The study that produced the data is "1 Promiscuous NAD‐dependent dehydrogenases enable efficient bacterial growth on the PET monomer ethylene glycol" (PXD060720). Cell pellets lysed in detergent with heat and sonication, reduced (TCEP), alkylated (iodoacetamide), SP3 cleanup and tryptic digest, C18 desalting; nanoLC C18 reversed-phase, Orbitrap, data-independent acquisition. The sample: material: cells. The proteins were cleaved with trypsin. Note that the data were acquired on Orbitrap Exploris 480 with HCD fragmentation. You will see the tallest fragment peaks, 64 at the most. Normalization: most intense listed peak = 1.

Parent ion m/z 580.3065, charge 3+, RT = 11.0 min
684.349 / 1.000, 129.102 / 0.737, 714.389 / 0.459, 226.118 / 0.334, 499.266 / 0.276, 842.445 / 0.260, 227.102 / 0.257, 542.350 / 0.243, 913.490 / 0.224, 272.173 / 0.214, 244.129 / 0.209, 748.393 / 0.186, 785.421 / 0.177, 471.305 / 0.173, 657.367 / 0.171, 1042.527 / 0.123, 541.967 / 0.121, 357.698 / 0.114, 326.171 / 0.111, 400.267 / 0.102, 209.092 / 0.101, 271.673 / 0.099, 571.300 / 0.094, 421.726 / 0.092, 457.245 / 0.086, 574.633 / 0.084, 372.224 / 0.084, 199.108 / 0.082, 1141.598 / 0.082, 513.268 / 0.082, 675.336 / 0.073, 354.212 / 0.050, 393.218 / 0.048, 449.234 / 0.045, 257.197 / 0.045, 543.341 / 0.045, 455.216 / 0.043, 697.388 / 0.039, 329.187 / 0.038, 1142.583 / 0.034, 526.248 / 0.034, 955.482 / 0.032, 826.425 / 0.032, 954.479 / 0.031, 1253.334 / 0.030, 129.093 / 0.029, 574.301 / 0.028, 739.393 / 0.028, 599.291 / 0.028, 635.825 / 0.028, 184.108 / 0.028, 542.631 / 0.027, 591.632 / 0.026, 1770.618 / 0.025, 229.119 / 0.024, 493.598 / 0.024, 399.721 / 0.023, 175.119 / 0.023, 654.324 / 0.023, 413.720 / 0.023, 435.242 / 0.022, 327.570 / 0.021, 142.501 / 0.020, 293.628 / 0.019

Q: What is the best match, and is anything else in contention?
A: DKKPEVEAGAGDAAKPR 0.98

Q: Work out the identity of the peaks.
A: y1 at 175.12 | y2 at 272.17 | y3 at 400.27 | y4 at 471.31 | y5^2 at 271.67 | y6 at 657.37 | y6^2 at 329.19 | y7 at 714.39 | y7^2 at 357.70 | y8 at 785.42 | y8^2 at 393.22 | y9 at 842.45 | y9^2 at 421.73 | y10 at 913.49 | y10^2 at 457.25 | y11 at 1042.53 | y12 at 1141.60 | y12^2 at 571.30 | y13^2 at 635.83 | y14^2 at 684.35 | y15^2 at 748.39 | y15^3 at 499.27 | y16^3 at 541.97 | b2 at 244.13 | b3 at 372.22 | b6 at 697.39 | b7 at 826.43 | b7^2 at 413.72 | b8^2 at 449.23 | b9 at 954.48 | b10^2 at 513.27 | b12^2 at 599.29 | y14-H2O^2 at 675.34 | y15-H2O^2 at 739.39 | b2-H2O at 226.12 | b2-NH3 at 227.10 | b3-H2O at 354.21 | p-H2O^3 at 574.30 | p-NH3^3 at 574.63 | internal EV at 229.12 | internal KK at 257.20 | internal PEV at 326.17 | internal PEVE at 455.22 | internal PEVEA at 526.25 | b9 M+1 at 955.48